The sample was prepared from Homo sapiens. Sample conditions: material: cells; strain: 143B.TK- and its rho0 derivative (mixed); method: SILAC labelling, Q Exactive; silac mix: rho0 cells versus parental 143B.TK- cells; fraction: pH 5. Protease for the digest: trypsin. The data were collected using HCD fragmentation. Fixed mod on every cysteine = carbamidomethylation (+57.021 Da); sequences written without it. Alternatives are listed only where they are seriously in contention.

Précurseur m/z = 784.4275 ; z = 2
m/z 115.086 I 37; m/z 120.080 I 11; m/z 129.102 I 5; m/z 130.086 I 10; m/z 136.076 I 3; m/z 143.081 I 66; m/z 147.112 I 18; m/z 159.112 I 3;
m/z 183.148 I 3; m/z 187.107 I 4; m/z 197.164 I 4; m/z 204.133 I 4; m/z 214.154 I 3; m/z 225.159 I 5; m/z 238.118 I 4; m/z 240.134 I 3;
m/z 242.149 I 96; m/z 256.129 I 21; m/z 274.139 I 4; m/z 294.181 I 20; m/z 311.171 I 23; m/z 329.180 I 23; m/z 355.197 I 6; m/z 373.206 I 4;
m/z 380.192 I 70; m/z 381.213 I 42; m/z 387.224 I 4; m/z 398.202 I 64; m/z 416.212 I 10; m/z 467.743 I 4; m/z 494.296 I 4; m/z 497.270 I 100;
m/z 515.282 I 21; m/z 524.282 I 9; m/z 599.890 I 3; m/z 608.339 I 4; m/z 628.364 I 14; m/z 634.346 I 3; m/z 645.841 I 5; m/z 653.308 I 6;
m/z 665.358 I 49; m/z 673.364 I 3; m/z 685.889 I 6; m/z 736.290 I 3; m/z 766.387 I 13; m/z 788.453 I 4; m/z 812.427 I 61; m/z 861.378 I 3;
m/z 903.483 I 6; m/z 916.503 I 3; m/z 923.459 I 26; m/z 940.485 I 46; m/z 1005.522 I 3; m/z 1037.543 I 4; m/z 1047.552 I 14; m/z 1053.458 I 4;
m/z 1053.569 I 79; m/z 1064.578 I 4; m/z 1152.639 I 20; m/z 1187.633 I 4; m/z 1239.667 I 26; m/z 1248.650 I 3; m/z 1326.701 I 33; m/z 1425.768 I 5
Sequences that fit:
- (carb)-VVSSVLQFGNISFK, 99%
Modifications: carbamylation on the N-terminus; Theoretical neutral mass: 1566.8406 Da; Error: -0.1 ppm; Protein match: Myosin-10 (MYH10, P35580); Residues: 349-362; Species: Homo sapiens; Order taken from the database: none
Interpreted peaks: 497.270 b5-H2O, 242.149 b2, 1053.569 y9, 143.081 b1, 398.202 b4-H2O, 812.427 y7, 665.358 y6, 940.485 y8, 381.213 y3, 115.086 a1, 1326.701 y12, 1239.667 y11, 923.459 y8-NH3, 329.180 b3, 311.171 b3-H2O, 515.282 b5, 256.129 int. VSS-H2O, 294.181 y2, 1152.639 y10, 147.112 y1, 628.364 b6, 120.080 immonium F, 130.086 y1-NH3, 416.212 b4, 903.483 b8, 1425.768 y13, 129.102 y1-H2O, 187.107 int. VS, 274.139 int. VSS, 494.296 y4, 1187.633 b11, 387.224 int. SSVL, 608.339 y5, 373.206 int. VSSV, 159.112 int. VS-CO, 214.154 a2